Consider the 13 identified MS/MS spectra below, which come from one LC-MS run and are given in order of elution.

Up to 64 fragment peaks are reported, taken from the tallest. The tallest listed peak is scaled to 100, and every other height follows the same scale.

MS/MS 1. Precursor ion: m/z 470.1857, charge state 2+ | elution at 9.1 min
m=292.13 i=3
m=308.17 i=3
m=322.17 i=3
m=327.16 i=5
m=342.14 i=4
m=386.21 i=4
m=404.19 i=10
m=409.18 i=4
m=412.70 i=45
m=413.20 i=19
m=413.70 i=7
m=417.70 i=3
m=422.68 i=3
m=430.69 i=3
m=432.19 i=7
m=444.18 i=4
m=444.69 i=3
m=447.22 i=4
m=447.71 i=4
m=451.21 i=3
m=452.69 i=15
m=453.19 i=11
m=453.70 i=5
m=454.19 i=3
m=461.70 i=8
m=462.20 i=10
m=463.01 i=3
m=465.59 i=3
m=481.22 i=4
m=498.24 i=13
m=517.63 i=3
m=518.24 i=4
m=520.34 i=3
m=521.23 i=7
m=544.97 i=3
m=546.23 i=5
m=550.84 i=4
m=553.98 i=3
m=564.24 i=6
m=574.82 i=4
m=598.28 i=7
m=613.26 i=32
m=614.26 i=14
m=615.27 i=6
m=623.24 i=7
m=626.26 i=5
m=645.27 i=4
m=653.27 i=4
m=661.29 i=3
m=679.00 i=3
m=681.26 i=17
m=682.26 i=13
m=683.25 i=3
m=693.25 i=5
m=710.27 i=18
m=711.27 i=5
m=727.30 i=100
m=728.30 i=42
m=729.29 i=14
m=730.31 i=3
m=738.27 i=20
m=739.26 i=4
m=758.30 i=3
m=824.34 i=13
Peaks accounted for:
342.14: y2
498.24: y3
613.26: y4
727.30: y5
824.34: y6
412.70: y6(2+)
327.16: b3
598.28: b5
758.30: b6
481.22: y3-NH3
710.27: y5-NH3
614.26: y4 iso1
711.27: y5-NH3 iso1
728.30: y5 iso1
Best candidate: DPNDRC(+57.02)Y
Confidence: 0.99
Other possibilities: none in contention

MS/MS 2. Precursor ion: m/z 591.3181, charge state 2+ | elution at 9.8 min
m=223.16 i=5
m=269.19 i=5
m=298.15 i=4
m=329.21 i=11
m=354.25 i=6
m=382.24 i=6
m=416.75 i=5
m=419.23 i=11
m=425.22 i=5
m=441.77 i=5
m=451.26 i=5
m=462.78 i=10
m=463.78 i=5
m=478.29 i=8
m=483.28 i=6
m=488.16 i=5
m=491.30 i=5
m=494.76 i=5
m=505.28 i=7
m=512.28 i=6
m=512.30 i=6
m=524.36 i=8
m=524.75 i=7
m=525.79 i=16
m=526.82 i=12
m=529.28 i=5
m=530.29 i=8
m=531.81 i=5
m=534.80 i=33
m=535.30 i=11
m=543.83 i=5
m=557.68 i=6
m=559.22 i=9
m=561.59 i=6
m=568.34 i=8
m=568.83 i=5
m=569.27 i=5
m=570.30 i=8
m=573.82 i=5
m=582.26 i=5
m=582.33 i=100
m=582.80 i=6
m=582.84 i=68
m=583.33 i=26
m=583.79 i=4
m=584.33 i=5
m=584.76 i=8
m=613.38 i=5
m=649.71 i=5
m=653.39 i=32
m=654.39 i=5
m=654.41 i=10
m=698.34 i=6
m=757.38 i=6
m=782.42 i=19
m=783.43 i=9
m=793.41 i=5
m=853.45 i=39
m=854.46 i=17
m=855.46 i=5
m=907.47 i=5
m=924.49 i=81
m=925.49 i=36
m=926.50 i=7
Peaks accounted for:
269.19: y2
425.22: y3
524.36: y4
653.39: y5
782.42: y6
853.45: y7
924.49: y8
462.78: y8(2+)
329.21: b3
529.28: b5
757.38: b7
525.79: b9(2+)
907.47: y8-NH3
382.24: b4-H2O
512.30: b5-NH3
582.33: prec-H2O(2+)
654.39: y5 iso1
783.43: y6 iso1
854.46: y7 iso1
925.49: y8 iso1
Best candidate: EKAAEEVRHL
Confidence: 0.99
Other possibilities: none in contention

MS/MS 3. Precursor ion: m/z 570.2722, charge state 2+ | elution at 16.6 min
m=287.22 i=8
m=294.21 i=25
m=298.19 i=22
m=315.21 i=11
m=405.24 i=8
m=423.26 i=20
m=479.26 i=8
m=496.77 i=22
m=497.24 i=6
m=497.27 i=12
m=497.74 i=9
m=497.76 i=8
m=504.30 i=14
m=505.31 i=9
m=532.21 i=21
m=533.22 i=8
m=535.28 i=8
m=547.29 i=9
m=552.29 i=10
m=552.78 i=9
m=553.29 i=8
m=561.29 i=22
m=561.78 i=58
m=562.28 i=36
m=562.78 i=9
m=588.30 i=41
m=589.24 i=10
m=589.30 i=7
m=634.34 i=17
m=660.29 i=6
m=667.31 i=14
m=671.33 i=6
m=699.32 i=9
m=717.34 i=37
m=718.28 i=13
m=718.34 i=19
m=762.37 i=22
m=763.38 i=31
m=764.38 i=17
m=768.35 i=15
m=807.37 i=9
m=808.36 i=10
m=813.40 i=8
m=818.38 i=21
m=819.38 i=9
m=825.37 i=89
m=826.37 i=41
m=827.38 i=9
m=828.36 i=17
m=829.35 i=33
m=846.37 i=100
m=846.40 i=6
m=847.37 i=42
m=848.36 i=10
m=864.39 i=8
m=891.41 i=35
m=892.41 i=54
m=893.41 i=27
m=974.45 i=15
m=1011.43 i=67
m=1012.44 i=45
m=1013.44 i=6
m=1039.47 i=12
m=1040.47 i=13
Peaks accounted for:
294.21: y2
423.26: y3
552.29: y4
667.31: y5
768.35: y6
825.37: y7
1011.43: y8
315.21: b2
588.30: b5
717.34: b6
846.37: b7
974.45: b8
405.24: y3-H2O
535.28: y4-NH3
807.37: y7-H2O
808.36: y7-NH3
497.24: y8-H2O(2+)
298.19: b2-NH3
699.32: b6-H2O
828.36: b7-H2O
829.35: b7-NH3
287.22: a2
818.38: a7
561.29: prec-H2O(2+)
589.24: b5 iso1
718.28: b6 iso1
826.37: y7 iso1
1012.44: y8 iso1
Best candidate: KWGTDEEKF
Confidence: 0.99
Other possibilities: none in contention

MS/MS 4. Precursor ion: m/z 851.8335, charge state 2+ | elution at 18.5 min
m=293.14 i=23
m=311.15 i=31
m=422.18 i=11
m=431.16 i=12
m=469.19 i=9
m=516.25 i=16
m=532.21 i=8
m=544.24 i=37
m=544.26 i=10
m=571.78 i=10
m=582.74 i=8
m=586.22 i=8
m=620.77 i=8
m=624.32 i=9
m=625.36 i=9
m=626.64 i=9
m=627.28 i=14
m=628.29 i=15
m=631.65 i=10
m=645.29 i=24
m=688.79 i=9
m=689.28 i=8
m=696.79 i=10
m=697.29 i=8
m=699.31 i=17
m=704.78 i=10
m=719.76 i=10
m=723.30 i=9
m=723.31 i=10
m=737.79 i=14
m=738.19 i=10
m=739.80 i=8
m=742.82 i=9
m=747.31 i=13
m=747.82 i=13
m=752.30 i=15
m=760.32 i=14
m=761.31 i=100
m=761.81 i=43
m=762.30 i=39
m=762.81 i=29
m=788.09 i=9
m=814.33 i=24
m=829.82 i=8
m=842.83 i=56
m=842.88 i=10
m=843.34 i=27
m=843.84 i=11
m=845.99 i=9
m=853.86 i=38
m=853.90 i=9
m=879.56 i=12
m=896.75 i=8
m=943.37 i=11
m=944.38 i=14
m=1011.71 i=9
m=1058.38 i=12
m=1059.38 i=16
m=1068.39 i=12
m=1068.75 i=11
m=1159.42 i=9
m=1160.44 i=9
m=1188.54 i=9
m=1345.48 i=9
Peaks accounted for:
311.15: y2
699.31: y5
814.33: y6
943.37: y7
1058.38: y8
1159.42: y9
1345.48: y11
737.79: y12(2+)
544.24: b5
645.29: b6
760.32: b7
761.31: b13(2+)
293.14: y2-H2O
422.18: y3-H2O
627.28: b6-H2O
516.25: a5
842.83: prec-H2O(2+)
Best candidate: LDEGETDEDKMEEY
Confidence: 0.99
Other possibilities: none in contention

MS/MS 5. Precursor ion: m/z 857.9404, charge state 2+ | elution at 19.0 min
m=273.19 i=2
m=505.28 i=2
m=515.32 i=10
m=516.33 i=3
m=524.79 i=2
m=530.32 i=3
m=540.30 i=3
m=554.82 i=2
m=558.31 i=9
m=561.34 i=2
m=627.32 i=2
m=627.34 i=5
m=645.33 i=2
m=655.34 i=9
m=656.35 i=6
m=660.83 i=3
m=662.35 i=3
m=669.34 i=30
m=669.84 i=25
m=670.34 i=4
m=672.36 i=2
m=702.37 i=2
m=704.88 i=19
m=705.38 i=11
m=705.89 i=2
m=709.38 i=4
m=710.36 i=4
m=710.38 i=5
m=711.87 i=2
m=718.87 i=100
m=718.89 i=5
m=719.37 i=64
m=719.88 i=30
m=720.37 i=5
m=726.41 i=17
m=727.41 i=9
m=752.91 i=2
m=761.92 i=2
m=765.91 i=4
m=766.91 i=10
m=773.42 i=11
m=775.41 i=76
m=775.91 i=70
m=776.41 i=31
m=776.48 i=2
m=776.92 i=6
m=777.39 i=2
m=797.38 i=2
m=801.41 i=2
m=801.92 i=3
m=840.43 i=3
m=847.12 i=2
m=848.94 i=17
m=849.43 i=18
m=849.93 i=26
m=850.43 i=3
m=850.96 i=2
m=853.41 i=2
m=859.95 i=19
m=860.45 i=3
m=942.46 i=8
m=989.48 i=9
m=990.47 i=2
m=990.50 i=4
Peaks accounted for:
515.32: y4
726.41: y6
942.46: y8
765.91: y14(2+)
801.41: y15(2+)
558.31: b6
645.33: b7
773.42: b8
860.45: b9
989.48: b10
669.34: b13(2+)
718.87: b14(2+)
775.41: b15(2+)
709.38: y6-NH3
540.30: b6-H2O
627.34: b7-H2O
530.32: a6
848.94: prec-H2O(2+)
516.33: y4 iso1
727.41: y6 iso1
990.47: b10 iso1
Best candidate: (+42.01)-AASGKTSKSEPNHVIF
Confidence: 0.99
Other possibilities: none in contention

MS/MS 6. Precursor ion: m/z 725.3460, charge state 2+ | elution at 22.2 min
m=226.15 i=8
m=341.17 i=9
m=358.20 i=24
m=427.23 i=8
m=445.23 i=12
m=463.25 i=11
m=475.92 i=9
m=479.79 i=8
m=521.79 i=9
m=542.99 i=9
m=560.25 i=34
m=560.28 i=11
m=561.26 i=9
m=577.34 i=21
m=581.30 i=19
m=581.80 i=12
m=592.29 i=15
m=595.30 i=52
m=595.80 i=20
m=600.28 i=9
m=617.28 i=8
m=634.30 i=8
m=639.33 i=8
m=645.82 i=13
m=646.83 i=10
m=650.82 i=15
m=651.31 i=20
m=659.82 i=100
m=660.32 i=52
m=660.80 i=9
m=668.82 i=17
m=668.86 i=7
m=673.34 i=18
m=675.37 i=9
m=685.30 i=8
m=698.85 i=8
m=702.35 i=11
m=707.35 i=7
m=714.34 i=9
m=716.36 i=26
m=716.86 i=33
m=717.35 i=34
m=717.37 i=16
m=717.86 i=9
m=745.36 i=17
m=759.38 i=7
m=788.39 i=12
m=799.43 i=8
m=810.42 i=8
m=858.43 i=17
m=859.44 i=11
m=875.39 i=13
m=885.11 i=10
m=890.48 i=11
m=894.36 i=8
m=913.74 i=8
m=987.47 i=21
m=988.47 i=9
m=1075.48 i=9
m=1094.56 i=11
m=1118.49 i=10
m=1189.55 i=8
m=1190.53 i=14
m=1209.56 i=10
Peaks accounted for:
463.25: y4
592.29: y5
890.48: y8
358.20: b3
445.23: b4
560.25: b5
617.28: b6
745.36: b7
858.43: b8
987.47: b9
1118.49: b10
1189.55: b11
595.30: b11(2+)
659.82: b12(2+)
1075.48: y10-NH3
226.15: b2-H2O
341.17: b3-NH3
427.23: b4-H2O
600.28: b6-NH3
716.36: prec-H2O(2+)
859.44: b8 iso1
Best candidate: DKNSDGKIEMAEL
Confidence: 0.99
Other possibilities: none in contention

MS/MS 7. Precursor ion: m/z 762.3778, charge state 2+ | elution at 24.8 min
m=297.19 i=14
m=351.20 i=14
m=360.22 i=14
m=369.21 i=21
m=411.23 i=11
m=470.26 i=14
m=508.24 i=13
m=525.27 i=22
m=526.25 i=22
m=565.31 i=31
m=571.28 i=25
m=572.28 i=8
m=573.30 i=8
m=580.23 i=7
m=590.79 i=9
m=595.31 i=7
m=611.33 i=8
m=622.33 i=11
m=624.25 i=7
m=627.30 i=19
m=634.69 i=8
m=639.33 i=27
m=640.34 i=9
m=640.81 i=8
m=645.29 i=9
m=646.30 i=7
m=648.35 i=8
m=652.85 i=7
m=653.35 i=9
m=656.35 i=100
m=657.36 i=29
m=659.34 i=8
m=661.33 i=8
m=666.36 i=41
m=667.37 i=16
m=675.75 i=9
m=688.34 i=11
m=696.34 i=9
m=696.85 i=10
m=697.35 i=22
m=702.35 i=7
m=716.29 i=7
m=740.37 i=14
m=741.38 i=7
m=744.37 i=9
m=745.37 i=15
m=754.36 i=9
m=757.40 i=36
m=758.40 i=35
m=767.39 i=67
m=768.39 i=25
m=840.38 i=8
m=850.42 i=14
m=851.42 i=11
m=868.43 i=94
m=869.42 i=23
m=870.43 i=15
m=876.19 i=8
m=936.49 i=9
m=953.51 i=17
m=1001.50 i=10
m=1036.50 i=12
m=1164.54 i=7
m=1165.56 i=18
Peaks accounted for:
360.22: y3
656.35: y6
757.40: y7
953.51: y9
571.28: b6
767.39: b8
868.43: b9
1036.50: b11
1164.54: b12
470.26: y4-H2O
639.33: y6-NH3
740.37: y7-NH3
936.49: y9-NH3
369.21: b4-H2O
850.42: b9-H2O
840.38: a9
572.28: b6 iso1
640.34: y6-NH3 iso1
657.36: y6 iso1
741.38: y7-NH3 iso1
768.39: b8 iso1
869.42: b9 iso1
Best candidate: MAPSPSPVTPAQNNL
Confidence: 0.90
Other possibilities: none in contention

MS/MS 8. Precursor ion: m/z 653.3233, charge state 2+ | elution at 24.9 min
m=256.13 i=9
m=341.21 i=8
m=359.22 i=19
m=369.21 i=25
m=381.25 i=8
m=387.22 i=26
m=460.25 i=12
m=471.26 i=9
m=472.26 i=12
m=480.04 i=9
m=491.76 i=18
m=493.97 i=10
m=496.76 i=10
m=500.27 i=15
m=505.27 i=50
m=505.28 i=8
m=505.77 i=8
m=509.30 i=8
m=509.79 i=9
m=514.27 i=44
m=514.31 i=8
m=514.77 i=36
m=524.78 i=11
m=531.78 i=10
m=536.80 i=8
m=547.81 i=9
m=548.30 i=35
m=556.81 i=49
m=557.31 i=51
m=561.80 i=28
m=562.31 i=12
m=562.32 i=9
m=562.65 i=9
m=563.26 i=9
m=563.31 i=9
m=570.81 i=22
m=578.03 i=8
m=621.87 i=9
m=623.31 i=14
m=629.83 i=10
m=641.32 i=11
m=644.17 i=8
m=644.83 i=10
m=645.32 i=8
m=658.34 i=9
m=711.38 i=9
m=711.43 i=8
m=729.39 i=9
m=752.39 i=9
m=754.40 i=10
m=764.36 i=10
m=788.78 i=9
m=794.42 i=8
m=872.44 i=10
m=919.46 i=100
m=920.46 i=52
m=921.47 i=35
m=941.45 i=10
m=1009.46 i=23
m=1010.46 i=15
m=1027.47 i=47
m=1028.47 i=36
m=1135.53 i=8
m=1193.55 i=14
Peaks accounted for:
480.04: y4
919.46: y8
460.25: y8(2+)
524.78: y9(2+)
1135.53: y10
387.22: b4
711.38: b7
1027.47: b10
514.27: b10(2+)
369.21: b4-H2O
1009.46: b10-H2O
359.22: a4
644.17: prec-H2O(2+)
920.46: y8 iso1
1028.47: b10 iso1
Best candidate: LGSEPARDNSLF
Confidence: 0.99
Other possibilities: none in contention

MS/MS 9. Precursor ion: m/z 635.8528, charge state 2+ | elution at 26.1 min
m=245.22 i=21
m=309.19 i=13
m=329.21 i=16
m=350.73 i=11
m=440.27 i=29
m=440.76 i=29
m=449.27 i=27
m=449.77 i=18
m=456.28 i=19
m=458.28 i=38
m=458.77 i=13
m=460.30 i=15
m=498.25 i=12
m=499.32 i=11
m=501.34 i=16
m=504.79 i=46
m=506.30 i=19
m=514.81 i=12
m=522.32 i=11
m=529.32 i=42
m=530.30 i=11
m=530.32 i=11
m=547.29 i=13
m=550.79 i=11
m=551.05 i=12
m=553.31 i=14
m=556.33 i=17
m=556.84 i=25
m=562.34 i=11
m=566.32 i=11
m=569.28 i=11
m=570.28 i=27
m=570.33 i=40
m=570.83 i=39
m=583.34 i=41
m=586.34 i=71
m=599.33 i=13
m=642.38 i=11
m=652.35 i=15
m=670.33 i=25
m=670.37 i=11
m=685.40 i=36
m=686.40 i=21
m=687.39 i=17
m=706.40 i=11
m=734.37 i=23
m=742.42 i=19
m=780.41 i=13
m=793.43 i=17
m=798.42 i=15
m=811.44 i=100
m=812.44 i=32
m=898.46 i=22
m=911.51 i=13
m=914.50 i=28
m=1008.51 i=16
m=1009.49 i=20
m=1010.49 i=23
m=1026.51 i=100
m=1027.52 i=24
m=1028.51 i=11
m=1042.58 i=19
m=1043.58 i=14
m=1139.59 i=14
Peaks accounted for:
245.22: y2
460.30: y4
685.40: y6
742.42: y7
914.50: y9
1042.58: y10
458.28: b4
529.32: b5
586.34: b6
811.44: b8
898.46: b9
1026.51: b10
1139.59: b11
440.27: b4-H2O
569.28: b6-NH3
793.43: b8-H2O
1008.51: b10-H2O
1009.49: b10-NH3
329.21: a3
501.34: a5
570.33: b11(2+) or y5-H2O
530.30: b5 iso1
686.40: y6 iso1
812.44: b8 iso1
1027.52: b10 iso1
1043.58: y10 iso1
Best candidate: DLKTAGPQSQLL
Confidence: 0.99
Other possibilities: none in contention

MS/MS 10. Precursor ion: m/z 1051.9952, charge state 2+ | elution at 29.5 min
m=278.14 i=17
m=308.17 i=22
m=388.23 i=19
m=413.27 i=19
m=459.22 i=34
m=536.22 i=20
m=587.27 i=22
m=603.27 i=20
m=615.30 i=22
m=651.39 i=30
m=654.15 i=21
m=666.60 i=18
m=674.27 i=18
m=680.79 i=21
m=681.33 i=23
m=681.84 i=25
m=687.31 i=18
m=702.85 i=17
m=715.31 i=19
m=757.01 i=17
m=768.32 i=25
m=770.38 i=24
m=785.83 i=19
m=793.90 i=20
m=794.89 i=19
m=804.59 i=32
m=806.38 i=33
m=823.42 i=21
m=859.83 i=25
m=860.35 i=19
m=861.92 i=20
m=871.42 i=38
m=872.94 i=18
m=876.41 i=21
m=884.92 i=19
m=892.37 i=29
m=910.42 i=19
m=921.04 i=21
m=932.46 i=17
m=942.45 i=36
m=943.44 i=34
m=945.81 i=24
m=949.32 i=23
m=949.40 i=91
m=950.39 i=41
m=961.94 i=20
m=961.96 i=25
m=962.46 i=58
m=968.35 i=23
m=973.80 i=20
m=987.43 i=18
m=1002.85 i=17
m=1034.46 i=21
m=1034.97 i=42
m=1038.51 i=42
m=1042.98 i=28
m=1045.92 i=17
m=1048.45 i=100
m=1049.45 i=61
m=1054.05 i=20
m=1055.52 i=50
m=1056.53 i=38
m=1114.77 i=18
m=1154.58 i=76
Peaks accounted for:
459.22: y3
603.27: y5
892.37: y8
949.40: y9
1048.45: y10
413.27: b4
770.38: b7
871.42: b8
942.45: b9
1055.52: b10
1154.58: b11
687.31: y6-NH3
1038.51: b10-NH3
1042.98: prec-H2O(2+)
950.39: y9 iso1
1049.45: y10 iso1
1056.53: b10 iso1
Best candidate: LEAVDQNTAIVGSTTGSNYY
Confidence: 0.90
Other possibilities: none in contention

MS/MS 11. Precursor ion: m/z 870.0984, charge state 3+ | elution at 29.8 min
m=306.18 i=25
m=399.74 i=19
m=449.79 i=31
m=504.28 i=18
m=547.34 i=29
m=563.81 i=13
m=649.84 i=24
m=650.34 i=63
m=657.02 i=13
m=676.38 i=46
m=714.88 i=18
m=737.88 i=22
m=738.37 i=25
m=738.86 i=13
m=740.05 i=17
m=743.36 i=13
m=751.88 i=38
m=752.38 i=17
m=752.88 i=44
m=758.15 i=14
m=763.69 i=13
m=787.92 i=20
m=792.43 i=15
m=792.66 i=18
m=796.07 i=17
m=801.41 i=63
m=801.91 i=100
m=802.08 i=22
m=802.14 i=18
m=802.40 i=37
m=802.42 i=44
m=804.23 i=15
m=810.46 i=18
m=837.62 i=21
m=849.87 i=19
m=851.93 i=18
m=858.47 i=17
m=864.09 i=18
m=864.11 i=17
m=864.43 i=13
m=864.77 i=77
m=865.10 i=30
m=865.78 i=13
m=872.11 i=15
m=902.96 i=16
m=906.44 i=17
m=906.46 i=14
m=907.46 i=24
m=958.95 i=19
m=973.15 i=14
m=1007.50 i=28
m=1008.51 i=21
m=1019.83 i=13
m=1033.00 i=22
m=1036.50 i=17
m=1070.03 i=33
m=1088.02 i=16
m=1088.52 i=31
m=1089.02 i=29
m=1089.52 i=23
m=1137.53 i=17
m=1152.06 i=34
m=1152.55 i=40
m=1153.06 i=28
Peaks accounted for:
306.18: y2
547.34: y4
676.38: y5
906.44: y7
1007.50: y8
504.28: y8(2+)
737.88: y19(3+)
563.81: b10(2+)
649.84: b12(2+)
751.88: b14(2+)
801.41: b15(2+)
851.93: b16(2+)
1088.52: b20(2+)
1152.55: b21(2+)
802.42: b22(3+)
864.11: prec-H2O(3+)
1008.51: y8 iso1
Best candidate: GKIVDRIDNDGDGFVTTEELKTW
Confidence: 0.90
Other possibilities: none in contention

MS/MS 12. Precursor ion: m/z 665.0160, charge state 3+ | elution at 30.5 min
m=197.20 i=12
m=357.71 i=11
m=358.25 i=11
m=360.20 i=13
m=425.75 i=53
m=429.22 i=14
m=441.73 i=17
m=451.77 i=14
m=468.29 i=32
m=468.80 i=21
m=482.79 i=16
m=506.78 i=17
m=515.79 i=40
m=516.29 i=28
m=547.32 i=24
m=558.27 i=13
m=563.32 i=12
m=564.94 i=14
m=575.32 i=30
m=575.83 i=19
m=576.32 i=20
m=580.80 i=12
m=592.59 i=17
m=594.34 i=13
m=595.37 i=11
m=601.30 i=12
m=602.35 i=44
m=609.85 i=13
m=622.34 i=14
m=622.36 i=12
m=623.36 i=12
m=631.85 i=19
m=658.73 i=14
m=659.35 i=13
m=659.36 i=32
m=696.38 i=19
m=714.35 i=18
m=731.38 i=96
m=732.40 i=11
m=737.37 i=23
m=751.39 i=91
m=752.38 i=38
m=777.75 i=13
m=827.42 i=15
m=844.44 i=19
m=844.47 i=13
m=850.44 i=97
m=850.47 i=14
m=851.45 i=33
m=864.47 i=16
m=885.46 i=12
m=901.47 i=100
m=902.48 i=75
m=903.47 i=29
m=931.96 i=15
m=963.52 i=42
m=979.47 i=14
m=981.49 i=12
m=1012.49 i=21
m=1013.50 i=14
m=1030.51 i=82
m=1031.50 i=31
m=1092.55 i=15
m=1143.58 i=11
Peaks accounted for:
602.35: y5
731.38: y6
844.44: y7
901.47: y8
1030.51: y9
515.79: y9(2+)
1143.58: y10
622.34: b6
751.39: b7
850.44: b8
425.75: b8(2+)
963.52: b9
1092.55: b10
575.32: b11(2+)
631.85: b12(2+)
696.38: b13(2+)
714.35: y6-NH3
827.42: y7-NH3
1012.49: y9-H2O
594.34: a6
659.36: prec-H2O(3+)
732.40: y6 iso1
752.38: b7 iso1
1013.50: y9-H2O iso1
1031.50: y9 iso1
Best candidate: LSHNGIEVIEGLENNNKL
Confidence: 0.99
Other possibilities: none in contention

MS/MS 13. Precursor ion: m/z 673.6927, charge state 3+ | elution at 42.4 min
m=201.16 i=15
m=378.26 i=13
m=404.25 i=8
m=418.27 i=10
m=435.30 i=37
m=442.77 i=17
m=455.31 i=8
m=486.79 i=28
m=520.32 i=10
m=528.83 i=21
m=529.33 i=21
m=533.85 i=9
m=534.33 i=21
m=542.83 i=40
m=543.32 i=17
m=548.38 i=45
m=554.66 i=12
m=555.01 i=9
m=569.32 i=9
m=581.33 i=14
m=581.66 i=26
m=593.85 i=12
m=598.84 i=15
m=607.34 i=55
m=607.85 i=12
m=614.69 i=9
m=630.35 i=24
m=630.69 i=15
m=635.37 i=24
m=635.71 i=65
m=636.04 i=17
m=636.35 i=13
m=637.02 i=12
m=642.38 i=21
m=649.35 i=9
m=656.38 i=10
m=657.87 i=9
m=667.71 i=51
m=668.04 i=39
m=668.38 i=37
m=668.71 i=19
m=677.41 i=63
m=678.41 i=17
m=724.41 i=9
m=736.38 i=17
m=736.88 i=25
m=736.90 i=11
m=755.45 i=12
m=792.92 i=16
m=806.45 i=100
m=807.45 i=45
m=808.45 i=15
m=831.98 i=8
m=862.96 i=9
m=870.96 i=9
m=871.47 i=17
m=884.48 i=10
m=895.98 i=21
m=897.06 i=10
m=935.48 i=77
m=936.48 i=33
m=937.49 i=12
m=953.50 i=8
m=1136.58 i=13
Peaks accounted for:
435.30: y3
548.38: y4
677.41: y5
806.45: y6
935.48: y7
895.98: y14(2+)
635.71: y15(3+)
642.38: b5
755.45: b6
378.26: b6(2+)
884.48: b7
442.77: b7(2+)
542.83: b9(2+)
607.34: b10(2+)
736.38: b12(2+)
792.92: b13(2+)
870.96: b14(2+)
418.27: y3-NH3
953.50: b8-H2O
533.85: b9-H2O(2+)
201.16: a2
667.71: prec-H2O(3+)
678.41: y5 iso1
807.45: y6 iso1
936.48: y7 iso1
Best candidate: DLERKIESLEEEIRFL
Confidence: 0.99
Other possibilities: none in contention

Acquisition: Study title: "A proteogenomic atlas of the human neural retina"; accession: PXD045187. The origin of the sample is Homo sapiens. Sample details: material: neural retina; clinical group: healthy (no visual impairment). The digest was prepared with chymotrypsin. Instrument used: timsTOF Pro 2. Expect fragment mass errors of up to 0.5 m/z.